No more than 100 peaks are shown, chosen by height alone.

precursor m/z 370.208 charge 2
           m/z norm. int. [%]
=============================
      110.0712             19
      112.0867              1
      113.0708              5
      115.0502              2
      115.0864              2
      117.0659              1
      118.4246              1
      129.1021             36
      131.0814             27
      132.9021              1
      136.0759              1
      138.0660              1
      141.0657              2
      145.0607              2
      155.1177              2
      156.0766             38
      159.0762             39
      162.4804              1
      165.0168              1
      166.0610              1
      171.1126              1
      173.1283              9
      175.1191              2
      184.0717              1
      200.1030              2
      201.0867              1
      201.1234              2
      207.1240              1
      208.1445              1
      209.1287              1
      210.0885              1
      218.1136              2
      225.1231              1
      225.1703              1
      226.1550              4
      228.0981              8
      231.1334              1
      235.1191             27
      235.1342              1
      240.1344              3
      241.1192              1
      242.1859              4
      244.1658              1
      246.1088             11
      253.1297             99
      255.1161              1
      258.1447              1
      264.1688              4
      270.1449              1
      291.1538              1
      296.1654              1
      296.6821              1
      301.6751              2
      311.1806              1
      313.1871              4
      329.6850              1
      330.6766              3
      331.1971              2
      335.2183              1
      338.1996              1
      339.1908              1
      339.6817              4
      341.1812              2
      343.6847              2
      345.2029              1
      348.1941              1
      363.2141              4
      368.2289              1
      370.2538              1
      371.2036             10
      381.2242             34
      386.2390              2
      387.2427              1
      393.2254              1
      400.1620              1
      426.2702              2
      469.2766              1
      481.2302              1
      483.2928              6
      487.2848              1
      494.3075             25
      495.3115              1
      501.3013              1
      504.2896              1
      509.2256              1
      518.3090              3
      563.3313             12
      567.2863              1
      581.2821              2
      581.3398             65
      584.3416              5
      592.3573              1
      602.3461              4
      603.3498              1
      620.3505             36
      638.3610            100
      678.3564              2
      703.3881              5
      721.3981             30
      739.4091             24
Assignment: TGSIKPH
Probability: 99%
Mods: none; Formula: C32H54N10O10; Calculated monoisotopic mass: 738.4024 Da; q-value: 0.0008; Specificity: one end was not made by the enzyme; Order not shown by the fragments: none
Identified fragments: Imm-H (110.07), int GS-CO (117.07), a2 (131.08), y1-H2O (138.07), b2-H2O (141.07), int GS (145.06), y1 (156.08), b2 (159.08), int SI-CO (173.13), int SI (201.12), a3 (218.11), int KP (226.16), b3-H2O (228.10), y2-H2O (235.12), int GSI-H2O (240.13), int IK (242.19), b3 (246.11), y2 (253.13), int GSI (258.14), b4-H2O (341.18), y3-H2O (363.21), y3 (381.22), int GSIK (386.24), int GSIK isotope (387.24), int SIKP (426.27), b5-H2O (469.28), b5 (487.28), y4 (494.31), y4 isotope (495.31), y5-H2O (563.33), y5 (581.34), b6 (584.34), y6-H2O (620.35), y6 (638.36), parent (739.41)

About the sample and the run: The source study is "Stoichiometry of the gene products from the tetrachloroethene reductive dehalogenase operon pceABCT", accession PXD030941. Protein digestion was performed with trypsin. The instrument was Orbitrap Exploris 480.